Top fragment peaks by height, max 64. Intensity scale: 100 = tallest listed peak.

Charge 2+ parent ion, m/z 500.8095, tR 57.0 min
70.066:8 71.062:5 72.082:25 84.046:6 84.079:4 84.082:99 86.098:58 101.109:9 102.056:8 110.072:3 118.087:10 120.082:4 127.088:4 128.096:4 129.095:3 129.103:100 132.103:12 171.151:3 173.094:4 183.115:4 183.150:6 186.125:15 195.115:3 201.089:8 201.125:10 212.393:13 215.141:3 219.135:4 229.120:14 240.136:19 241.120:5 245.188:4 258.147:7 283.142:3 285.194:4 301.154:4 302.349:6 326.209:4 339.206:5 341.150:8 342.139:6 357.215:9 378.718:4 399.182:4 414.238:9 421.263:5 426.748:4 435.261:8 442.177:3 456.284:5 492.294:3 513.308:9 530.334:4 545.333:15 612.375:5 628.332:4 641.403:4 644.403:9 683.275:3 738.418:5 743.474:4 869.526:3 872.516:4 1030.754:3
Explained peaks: imm(V) (72.08), imm(E-H2O) (84.05), imm(K-NH3) (84.08), imm(L/I) (86.10), a(1) (101.11), imm(E) (102.06), y(1) (132.10), b(2)-H2O (240.14), b(2)-NH3 (241.12), y(2) (245.19), b(2) (258.15), VGK internal (285.19), GKD internal (301.15), b(3)-H2O (339.21), b(3) (357.22), b(7) 2+ (378.72), GKDL internal (414.24), b(8)-NH3 2+ (426.75), b(8) 2+ (435.26), b(4) (456.28), prec-NH3 2+ (492.29), b(5) (513.31), y(5) (545.33), b(6) (641.40), y(6) (644.40), b(7)-H2O (738.42), y(7) (743.47), y(8) (872.52)
Possible identities:
  KEVVGKDLL (confidence 99%)
Mods: none
Elemental formula: C45H81N11O14
Error: +8.0 ppm
Explained intensity: 55%
Bond coverage: 8 of 8
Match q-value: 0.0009
Protein: Biliverdin reductase A (BLVRA, P53004)
Species: Homo sapiens

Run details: Biological source: Homo sapiens. Sample conditions: strain: HAP1; material: cultured cells; extract: HLA class I immunopeptides (W6/32 immunoprecipitation). These peptides were analyzed without prior protease digestion. Mass spectrometer: Q Exactive HF. Fragmentation method: HCD.